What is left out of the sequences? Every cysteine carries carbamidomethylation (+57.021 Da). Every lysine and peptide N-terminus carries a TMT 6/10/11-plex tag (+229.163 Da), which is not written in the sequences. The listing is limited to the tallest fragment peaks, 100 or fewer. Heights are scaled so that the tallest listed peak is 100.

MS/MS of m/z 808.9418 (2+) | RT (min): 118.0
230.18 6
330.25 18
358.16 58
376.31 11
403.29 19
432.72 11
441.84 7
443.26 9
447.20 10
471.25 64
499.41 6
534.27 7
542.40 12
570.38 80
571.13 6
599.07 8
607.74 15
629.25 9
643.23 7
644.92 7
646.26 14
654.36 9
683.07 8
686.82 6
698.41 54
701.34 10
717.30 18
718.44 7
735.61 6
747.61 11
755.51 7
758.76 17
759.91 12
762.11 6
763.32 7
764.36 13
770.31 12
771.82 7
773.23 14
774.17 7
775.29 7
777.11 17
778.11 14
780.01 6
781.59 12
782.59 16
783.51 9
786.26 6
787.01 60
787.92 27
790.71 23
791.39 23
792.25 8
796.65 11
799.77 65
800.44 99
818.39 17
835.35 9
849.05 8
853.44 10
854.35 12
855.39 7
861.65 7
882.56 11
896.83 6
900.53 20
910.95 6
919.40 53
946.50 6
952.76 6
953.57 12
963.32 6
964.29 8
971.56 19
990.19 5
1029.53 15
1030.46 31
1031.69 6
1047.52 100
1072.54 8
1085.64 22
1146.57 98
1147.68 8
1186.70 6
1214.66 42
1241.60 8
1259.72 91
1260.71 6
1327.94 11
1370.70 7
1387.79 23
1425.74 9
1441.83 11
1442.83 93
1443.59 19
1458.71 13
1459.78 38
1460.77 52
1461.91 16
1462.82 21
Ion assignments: 403.29: y3, 646.26: y5, 717.30: y6, 818.39: y7, 919.40: y8, 1047.52: y9, 1146.57: y10, 1259.72: y11, 358.16: b1, 471.25: b2, 570.38: b3, 698.41: b4, 900.53: b6, 971.56: b7, 1085.64: b8, 1214.66: b9, 1442.83: b11, 629.25: y5-NH3, 1029.53: y9-H2O, 1030.46: y9-NH3, 1241.60: y11-H2O, 781.59: b5-H2O, 782.59: b5-NH3, 882.56: b6-H2O, 953.57: b7-H2O, 1425.74: b11-NH3, 330.25: a1, 443.26: a2, 542.40: a3, 1186.70: a9, 799.77: precursor-H2O²⁺, 718.44: y6 13C, 783.51: b5-NH3 13C, 1147.68: y10 13C, 1260.71: y11 13C
First choice: QLVQTTANELDR
How sure: near certain
Other possibilities: none in contention
Mods: only the fixed ones | Elemental formula: C65[13C]4H118N19[15N]O24 | Monoisotopic mass: 1615.8732 Da | Explained intensity: 56% | Protein's organism: Rattus norvegicus | Neutral mass: 1615.869 Da

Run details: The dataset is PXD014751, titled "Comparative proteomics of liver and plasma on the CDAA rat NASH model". The biological material was derived from Rattus norvegicus. Sample details: strain: Han Wistar (RjHan:WI); time: 12 weeks on diet; diet: CDAA and CSAA animals mixed in one TMT plex. Protein cleavage by trypsin. Spectra were recorded on Orbitrap Fusion Lumos using CID fragmentation. Low-resolution MS/MS; allow 0.5 m/z on fragment masses.